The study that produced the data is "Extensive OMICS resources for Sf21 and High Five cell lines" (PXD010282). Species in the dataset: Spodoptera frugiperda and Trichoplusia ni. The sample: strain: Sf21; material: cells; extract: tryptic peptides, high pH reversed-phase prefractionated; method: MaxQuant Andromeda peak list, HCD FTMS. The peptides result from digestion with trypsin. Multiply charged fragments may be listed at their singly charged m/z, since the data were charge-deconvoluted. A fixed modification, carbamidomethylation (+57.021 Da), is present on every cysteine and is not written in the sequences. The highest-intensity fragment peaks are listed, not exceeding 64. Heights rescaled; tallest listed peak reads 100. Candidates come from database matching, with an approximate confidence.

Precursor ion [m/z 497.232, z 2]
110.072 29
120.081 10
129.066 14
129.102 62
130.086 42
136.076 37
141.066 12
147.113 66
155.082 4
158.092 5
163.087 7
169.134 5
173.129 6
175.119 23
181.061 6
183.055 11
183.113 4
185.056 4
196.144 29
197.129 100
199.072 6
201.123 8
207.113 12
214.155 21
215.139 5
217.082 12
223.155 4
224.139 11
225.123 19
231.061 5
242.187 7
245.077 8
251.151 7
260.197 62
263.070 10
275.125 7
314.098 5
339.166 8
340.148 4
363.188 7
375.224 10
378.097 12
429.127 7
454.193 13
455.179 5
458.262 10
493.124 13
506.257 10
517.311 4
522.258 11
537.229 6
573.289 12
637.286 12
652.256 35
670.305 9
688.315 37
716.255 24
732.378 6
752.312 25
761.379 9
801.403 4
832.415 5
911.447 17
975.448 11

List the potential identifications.
QLDDM[Oxidation]DLK
Estimated probability: 99%

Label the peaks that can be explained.
| m/z | ion |
|---|---|
| 129.10 | y1-H2O |
| 130.09 | y1-NH3 |
| 147.11 | y1 |
| 214.16 | a2 |
| 224.14 | b2-H2O |
| 225.12 | b2-NH3 |
| 242.19 | y2-H2O |
| 260.20 | y2 |
| 339.17 | b3-H2O |
| 340.15 | b3-NH3 |
| 375.22 | y3 |
| 378.10 | int. DDM[Oxidation] |
| 454.19 | b4-H2O |
| 455.18 | b4-NH3 |
| 458.26 | y4-CH4SO |
| 493.12 | int. DDM[Oxidation]D |
| 522.26 | y4 |
| 573.29 | y5-CH4SO |
| 637.29 | y5 |
| 688.32 | y6-CH4SO |
| 716.26 | b6-H2O |
| 752.31 | y6 |
| 801.40 | y7-CH4SO |

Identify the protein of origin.
SFRICE_002659 (SFRICE_002659, A0A2H1W5M2, Spodoptera frugiperda), residues 888 to 895 (shared; other genes: 1).

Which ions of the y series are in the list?
y1, y2, y3, y4, y5 and y6.